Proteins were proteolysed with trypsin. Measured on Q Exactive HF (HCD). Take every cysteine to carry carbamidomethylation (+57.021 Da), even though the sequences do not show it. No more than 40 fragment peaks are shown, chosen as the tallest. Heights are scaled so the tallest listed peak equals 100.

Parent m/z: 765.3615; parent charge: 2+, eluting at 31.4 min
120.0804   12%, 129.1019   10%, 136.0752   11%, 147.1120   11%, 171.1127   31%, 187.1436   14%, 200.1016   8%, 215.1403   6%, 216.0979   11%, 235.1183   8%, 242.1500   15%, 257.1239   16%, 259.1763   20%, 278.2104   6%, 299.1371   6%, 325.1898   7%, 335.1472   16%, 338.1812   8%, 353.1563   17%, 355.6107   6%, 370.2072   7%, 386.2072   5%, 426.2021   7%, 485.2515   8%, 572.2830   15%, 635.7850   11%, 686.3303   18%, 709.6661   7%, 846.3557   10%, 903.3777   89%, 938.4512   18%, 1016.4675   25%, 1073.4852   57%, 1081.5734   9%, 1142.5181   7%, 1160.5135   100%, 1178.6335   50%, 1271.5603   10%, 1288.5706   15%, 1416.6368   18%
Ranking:
#1 IGAQSGLGCNSFRY [99%]
Modifications: only the fixed ones; Elemental formula: C65H100N20O21S; Monoisotopic mass: 1528.7093 Da; Explained intensity: 68%; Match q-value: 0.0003
Explained peaks: 120.0804 = immonium F | 136.0752 = immonium Y | 171.1127 = b2 | 200.1016 = AQ internal | 216.0979 = QS internal | 242.1500 = b3 | 257.1239 = GAQ internal | 338.1812 = y2 | 370.2072 = b4 | 485.2515 = y3 | 572.2830 = y4 | 635.7850 = y11-H2O²⁺ | 686.3303 = y5 | 846.3557 = y6 | 903.3777 = y7 | 1016.4675 = y8 | 1073.4852 = y9 | 1160.5135 = y10 | 1271.5603 = y11-NH3 | 1288.5706 = y11 | 1416.6368 = y13